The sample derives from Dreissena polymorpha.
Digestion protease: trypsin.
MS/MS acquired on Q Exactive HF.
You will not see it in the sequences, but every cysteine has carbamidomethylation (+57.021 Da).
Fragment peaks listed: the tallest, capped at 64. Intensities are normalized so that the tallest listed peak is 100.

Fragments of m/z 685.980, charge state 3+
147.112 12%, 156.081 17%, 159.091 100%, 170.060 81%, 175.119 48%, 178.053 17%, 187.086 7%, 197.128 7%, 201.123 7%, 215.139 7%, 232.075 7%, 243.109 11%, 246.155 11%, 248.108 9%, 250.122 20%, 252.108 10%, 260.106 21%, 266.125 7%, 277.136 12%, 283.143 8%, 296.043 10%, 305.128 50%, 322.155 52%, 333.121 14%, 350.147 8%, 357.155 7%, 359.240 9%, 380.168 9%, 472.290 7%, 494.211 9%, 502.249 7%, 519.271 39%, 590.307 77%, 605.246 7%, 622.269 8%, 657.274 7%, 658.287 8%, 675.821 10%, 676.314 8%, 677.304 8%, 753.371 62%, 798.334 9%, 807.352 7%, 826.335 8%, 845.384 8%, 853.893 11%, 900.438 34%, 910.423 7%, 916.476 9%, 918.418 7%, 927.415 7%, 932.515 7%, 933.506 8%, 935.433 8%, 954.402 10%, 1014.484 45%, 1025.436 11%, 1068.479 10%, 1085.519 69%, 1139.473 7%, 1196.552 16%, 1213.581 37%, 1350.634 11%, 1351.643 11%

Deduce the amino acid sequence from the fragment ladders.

The precursor has m/z 685.980 and charge 3+, which gives a neutral mass of 2054.918 Da.

Beginning at water plus a proton (19.018), read the y ions from the C-terminus:
y1 175.119: +156.101 = R
y2 246.155: +71.036 = A
y3 359.240: +113.085 = L/I
y4 519.271: +160.031 = C(+57.02)
y5 590.307: +71.036 = A
y6 753.371: +163.064 = Y
y7 900.438: +147.067 = F
y8 1014.484: +114.046 = N
y9 1085.519: +71.035 = A
y10 1213.581: +128.062 = Q
y11 1350.634: +137.053 = H
Interval from the last y ion to the full peptide (MH+): 705.29 = a gap, not read here

These steps get as far as [705.29]HQANFYACLAR, leaving the gaps open. Each L may be isoleucine.

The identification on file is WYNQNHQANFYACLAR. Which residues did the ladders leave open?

WYNQN accounts for the 705.29 gap (calc. 705.287).
The peptide's calculated mass is 2054.917 Da.

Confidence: 0.99
Ions assigned:
- imm. W, 159.091
- y1, 175.119
- internal AC, 232.075
- internal NQ, 243.109
- y2, 246.155
- internal NH, 252.108
- internal HQ, 266.125
- a2, 322.155
- b2, 350.147
- y3, 359.240
- internal QNH, 380.168
- internal NQNH, 494.211
- y4-NH3, 502.249
- y4, 519.271
- y5, 590.307
- y11 2+, 675.821
- y6, 753.371
- y14-NH3 2+, 845.384
- y14 2+, 853.893
- y7, 900.438
- y15 2+, 935.433
- y8, 1014.484
- y9, 1085.519
- b9-NH3, 1139.473
- y10-NH3, 1196.552
- y10, 1213.581
- y11, 1350.634
- y11 isotope, 1351.643